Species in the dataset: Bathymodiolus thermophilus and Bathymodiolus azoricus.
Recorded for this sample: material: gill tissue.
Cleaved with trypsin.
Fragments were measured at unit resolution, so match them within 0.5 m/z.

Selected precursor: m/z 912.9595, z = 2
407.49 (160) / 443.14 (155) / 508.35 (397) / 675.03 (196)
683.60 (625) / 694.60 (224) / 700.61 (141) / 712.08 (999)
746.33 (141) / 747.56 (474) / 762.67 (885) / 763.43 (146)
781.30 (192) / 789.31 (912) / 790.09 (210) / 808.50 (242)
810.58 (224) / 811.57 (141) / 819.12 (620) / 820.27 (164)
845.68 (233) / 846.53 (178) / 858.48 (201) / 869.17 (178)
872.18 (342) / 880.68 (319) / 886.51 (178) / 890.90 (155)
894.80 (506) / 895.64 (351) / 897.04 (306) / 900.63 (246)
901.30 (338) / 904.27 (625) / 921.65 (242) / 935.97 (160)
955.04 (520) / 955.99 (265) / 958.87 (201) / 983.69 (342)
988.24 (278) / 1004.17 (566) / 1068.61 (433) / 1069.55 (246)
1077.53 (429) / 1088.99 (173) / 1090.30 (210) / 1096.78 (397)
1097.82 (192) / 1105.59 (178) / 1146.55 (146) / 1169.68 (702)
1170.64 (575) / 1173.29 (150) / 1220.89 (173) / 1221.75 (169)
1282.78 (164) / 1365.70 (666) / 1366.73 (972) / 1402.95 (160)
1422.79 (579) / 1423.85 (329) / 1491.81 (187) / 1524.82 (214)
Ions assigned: 712.08 y12++, 762.67 y13++, 1169.68 y9, 1365.70 y11, 683.60 y11++, 904.27 precursor-H2O++, 819.12 y14++, 1422.79 y12, 1170.64 y9 iso1, 1068.61 y8, 508.35 y4, 1423.85 y12 iso1, 1069.55 y8 iso1, 808.50 y6, 921.65 y7, 886.51 b9-H2O
Ranking:
- GMLTGPVTM[+15.9949]LNWSFVR (99%)
Mods: oxidation on M9
Calculated mass: 1823.9062 Da
Precursor mass error: -1.0 ppm
Explained intensity: 39%
Bonds covered: 9 of 15
Measured neutral mass: 1823.904 Da
Residues whose order the peaks leave open: G1-M2, P6-V7, N11-W12, S13-R16